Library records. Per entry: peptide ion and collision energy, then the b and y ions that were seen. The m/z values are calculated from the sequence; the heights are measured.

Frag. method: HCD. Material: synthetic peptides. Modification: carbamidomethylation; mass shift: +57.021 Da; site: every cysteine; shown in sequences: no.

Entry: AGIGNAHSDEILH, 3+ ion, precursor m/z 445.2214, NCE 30
129.066:110 b2
156.077:1000 y1
269.161:170 y2
382.245:30 y3
425.706:190 y7++
461.225:90 y8++
511.287:30 y4
518.246:90 y9++
546.757:850 y10++
603.299:170 y11++
626.314:40 y5
631.810:310 y12++
713.346:180 y6
850.405:110 y7
921.442:30 y8

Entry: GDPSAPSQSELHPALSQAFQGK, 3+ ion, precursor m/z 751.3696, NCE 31
147.113:20 y1
173.056:10 b2
204.134:70 y2
270.108:10 b3
332.193:60 y3
357.140:20 b4
428.178:180 b5
479.261:30 y4
523.785:70 y10++
550.298:20 y5
592.315:20 y11++
756.894:50 y14++
765.389:70 y7
864.439:130 y16++
878.473:20 y8
912.966:1000 y17++
948.484:200 y18++
949.510:50 y9
992.000:200 y19++
1040.526:60 y20++
1046.563:430 y10
1183.622:80 y11
1296.706:20 y12

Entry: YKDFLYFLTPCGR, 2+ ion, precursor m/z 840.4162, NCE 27
175.119:30 y1
232.140:20 y2
292.166:230 b2
407.193:200 b3
489.224:480 y4
554.261:130 b4
590.271:410 y5
667.345:280 b5
703.356:370 y6
758.884:140 y12++
830.408:250 b6
850.424:730 y7
977.477:140 b7
1013.487:1000 y8
1090.561:150 b8
1126.571:340 y9
1191.609:170 b9
1273.640:230 y10
1388.667:490 y11

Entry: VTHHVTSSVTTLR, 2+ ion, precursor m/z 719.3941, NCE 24
338.182:286 b3
475.241:286 b4
550.807:286 y10++
574.310:428 b5
619.336:1000 y11++
669.860:143 y12++
864.479:714 y8
963.547:571 y9
1100.606:428 y10

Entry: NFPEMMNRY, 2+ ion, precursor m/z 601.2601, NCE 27
182.081:20 y1
262.119:120 b2
359.171:20 b3
452.225:40 y3
470.704:980 y7++
544.239:50 y8++
583.266:80 y4
714.306:230 y5
843.349:150 y6
940.402:1000 y7

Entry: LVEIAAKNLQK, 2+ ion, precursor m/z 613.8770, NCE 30
147.113:430 y1
213.160:960 b2
275.171:70 y2
342.202:900 b3
386.737:60 y7++
443.279:240 y8++
455.286:130 b4
502.298:190 y4
507.801:790 y9++
526.324:60 b5
557.335:400 y10++
630.393:230 y5
701.430:530 y6
772.468:950 y7
839.499:60 b8
885.552:540 y8
952.583:100 b9
1014.594:1000 y9
1080.641:70 b10
1113.663:40 y10

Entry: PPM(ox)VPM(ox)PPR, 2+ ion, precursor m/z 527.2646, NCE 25
195.113:20 b2
307.160:30 y5++
342.148:50 b3
369.224:40 y3
430.212:10 y7++
441.217:80 b4
478.738:1000 y8++
516.260:10 y4
613.313:320 y5
685.305:40 b6
712.381:100 y6
859.416:60 y7
956.469:70 y8

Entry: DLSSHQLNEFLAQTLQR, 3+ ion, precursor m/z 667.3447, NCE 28
175.119:220 y1
229.118:160 b2
303.178:100 y2
416.262:140 y3
448.217:80 b8++
512.738:300 b9++
517.309:400 y4
586.273:210 b10++
642.815:80 b11++
645.368:570 y5
716.405:1000 y6
781.384:110 b7
829.489:450 y7
895.427:110 b8
976.557:140 y8
1024.469:620 b9
1171.538:460 b10
1284.622:90 b11
1355.659:70 b12

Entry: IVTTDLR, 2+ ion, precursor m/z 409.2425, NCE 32
175.119:120 y1
213.160:160 b2
288.203:1000 y2
403.230:70 y3
504.278:80 y4
605.325:960 y5
704.394:250 y6